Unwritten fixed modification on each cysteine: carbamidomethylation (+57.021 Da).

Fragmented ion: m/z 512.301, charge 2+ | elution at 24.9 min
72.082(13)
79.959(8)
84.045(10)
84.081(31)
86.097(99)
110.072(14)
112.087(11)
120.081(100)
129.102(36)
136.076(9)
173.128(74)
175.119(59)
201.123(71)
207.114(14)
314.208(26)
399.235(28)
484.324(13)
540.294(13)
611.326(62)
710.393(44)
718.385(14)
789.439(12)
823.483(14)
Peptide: SLLVAHVER (almost certain, 99%)
Calculated mass: 1022.5873 Da
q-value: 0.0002
Neutral mass: 1022.587 Da
Order taken from the database: S1-L2, H6-E8
Matched peaks: 86.10 (immonium L/I), 173.13 (a2+), 201.12 (b2+), 611.33 (y5+), 175.12 (y1+), 710.39 (y6+), 314.21 (b3+), 110.07 (immonium H), 823.48 (y7+), 72.08 (immonium V), 540.29 (y4+), 112.09 (immonium R-NH3), 84.05 (immonium E-H2O)

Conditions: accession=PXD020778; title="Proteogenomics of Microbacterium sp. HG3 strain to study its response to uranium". Organism(s): Microbacterium sp. Proteolytic enzyme: trypsin. Instrument of acquisition: Q Exactive HF.